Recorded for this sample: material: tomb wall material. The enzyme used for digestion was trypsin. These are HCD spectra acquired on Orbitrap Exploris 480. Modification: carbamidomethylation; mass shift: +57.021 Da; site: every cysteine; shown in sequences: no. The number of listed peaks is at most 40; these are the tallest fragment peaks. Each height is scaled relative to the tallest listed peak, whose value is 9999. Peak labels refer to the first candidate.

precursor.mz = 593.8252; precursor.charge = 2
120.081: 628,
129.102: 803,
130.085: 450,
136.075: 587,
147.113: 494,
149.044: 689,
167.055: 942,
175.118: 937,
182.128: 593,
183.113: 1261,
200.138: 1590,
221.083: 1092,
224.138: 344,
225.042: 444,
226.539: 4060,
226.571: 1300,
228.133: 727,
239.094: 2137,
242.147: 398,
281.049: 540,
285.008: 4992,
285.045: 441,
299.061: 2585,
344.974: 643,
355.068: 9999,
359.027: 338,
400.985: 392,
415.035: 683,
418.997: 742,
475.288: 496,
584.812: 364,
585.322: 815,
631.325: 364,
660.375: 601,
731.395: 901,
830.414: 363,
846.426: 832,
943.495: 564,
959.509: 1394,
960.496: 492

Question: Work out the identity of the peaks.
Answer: y1 +K (147.113), y4 +TQV (475.288), y6 +AN (660.375), y7 +A (731.395), y8 +D (846.426), y9 +L (959.509), b2 +QV (228.133), y1-H2O (129.102), y1-NH3 (130.085), a2 (200.138), p-H2O 2+ (584.812), p-NH3 2+ (585.322)

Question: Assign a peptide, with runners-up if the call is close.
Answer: QVLDAANTQVK [high, 99%]

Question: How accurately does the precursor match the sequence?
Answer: m/z calculated: 593.8250. Resulting error: +0.4 ppm.